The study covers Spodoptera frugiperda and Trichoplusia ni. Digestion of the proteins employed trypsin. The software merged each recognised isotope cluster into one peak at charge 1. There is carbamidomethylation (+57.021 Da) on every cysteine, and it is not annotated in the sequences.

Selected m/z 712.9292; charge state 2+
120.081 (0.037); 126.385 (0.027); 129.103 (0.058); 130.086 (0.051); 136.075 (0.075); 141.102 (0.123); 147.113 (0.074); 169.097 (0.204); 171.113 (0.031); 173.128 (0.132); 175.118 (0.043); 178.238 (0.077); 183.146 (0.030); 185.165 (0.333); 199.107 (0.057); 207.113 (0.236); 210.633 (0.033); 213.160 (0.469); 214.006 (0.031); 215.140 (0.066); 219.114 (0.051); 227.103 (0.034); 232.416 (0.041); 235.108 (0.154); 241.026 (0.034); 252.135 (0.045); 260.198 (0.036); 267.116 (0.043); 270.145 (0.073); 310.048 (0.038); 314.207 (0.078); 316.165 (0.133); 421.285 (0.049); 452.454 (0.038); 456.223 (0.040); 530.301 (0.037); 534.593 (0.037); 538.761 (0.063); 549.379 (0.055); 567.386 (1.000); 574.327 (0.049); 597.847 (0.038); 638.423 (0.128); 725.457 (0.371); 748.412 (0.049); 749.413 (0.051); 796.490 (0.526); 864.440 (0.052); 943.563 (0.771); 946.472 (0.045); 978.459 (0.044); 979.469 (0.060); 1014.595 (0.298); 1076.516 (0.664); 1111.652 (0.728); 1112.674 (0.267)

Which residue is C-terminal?
Lysine, i.e. K.

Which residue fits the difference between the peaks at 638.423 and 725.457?
The interval measures 87.034 and matches serine (S), residue mass 87.032.

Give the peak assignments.
y_1+ (147.113); y_2+ (260.198); y_5+ (567.386); y_6+ (638.423); y_7+ (725.457); y_8+ (796.490); y_9+ (943.563); y_10+ (1014.595); y_11+ (1111.652); b_2+ (213.160); b_3+ (314.207); y_1-H2O+ (129.103); y_1-NH3+ (130.086); y_12-H2O++ (597.847); a_2+ (185.165); internal PA-CO (141.102); internal PA (169.097); internal TP-CO (171.113); internal TP (199.107); internal LT (215.140); internal AF (219.114); internal TPA-H2O (252.135); internal TPA (270.145); internal PAF (316.165); F immonium (120.081)

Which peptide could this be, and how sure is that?
VLTPAFASAPPLLK
Probability correct: 99%

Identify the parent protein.
Eukaryotic translation initiation factor 4 gamma 2 (LOC113508571, A0A7E5X4D0, Trichoplusia ni), residues 336 to 349.

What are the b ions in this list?
b2 and b3.

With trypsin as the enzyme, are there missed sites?
None.

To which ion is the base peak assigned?
It is y_5+ at m/z 567.386: the last 5 residues (PPLLK), charge 1+.